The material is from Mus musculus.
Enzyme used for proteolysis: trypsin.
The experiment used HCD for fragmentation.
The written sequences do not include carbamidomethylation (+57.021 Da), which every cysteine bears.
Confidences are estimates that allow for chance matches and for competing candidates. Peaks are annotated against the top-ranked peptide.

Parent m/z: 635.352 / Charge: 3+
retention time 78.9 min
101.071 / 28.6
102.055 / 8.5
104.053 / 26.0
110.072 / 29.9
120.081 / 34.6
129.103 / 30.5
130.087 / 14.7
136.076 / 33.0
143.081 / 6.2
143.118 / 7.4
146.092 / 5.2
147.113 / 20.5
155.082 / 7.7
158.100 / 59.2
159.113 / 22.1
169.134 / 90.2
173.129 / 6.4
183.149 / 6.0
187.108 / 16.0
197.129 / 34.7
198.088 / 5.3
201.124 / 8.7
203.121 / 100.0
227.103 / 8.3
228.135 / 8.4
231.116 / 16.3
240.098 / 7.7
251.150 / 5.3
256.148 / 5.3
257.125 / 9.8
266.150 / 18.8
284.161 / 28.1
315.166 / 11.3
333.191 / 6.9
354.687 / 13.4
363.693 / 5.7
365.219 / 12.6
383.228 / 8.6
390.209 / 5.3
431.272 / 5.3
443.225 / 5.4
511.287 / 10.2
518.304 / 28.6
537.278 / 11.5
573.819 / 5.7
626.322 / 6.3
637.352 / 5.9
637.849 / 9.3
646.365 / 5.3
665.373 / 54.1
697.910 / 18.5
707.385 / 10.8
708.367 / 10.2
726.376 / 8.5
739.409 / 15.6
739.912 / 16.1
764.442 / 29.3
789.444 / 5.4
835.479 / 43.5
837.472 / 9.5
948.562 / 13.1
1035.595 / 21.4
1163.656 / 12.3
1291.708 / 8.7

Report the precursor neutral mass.
1903.034 Da; that is (m/z − 1.00728) times 3.

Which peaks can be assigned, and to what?
147.113 is y1, 431.272 is y3, 518.304 is y4, 665.373 is y5, 333.191 is y5^2, 764.442 is y6, 835.479 is y7, 948.562 is y8, 1035.595 is y9, 1163.656 is y10, 1291.708 is y11, 646.365 is y11^2, 739.409 is y13^2, 837.472 is y15^2, 231.116 is b2, 129.103 is y1-H2O, 130.087 is y1-NH3, 573.819 is y10-NH3^2, 637.352 is y11-H2O^2, 637.849 is y11-NH3^2, 203.121 is a2, 159.113 is internal VS-CO, 169.134 is internal VP-CO, 173.129 is internal SL-CO, 187.108 is internal VS, 197.129 is internal VP, 201.124 is internal SL, 228.135 is internal VQ, 257.125 is internal QQ, 266.150 is internal PVS-H2O, 284.161 is internal PVS, 315.166 is internal SVQ, 383.228 is internal VPVS, 443.225 is internal SVQQ, 511.287 is internal PVSVQ, 101.071 is immonium Q, 104.053 is immonium M, 120.081 is immonium F, 739.912 is y13^2 M+1

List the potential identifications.
MVPVSVQQSLAVFSQRK (near certain, 99%)

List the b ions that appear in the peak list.
b2.

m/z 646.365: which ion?
m/z 646.365 is identified as y11^2, representing the last 11 residues (QQSLAVFSQRK), charge 2+.